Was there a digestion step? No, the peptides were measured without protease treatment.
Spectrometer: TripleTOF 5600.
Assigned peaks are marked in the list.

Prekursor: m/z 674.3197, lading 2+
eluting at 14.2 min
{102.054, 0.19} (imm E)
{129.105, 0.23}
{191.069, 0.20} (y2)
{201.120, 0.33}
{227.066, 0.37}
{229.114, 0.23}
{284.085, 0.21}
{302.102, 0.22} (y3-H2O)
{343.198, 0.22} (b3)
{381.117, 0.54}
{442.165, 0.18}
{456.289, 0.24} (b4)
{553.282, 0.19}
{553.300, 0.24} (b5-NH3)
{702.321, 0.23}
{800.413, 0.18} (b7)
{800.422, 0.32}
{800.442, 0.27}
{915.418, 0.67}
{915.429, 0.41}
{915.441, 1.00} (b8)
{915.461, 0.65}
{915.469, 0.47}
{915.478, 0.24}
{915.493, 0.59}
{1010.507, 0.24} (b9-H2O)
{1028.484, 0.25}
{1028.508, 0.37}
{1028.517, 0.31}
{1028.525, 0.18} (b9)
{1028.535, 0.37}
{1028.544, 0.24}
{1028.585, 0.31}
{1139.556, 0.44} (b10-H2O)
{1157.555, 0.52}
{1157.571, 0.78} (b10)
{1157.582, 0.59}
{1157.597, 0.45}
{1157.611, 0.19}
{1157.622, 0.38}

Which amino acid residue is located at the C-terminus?
G = glycine.

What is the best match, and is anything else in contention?
  KVDINTEDLEDG (0.99)

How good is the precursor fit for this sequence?
The calculated m/z comes out at 674.3174, for an error of +3.5 ppm.

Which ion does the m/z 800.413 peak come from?
Assignment for m/z 800.413: b7, i.e. the first 7 residues (KVDINTE), charge 1+.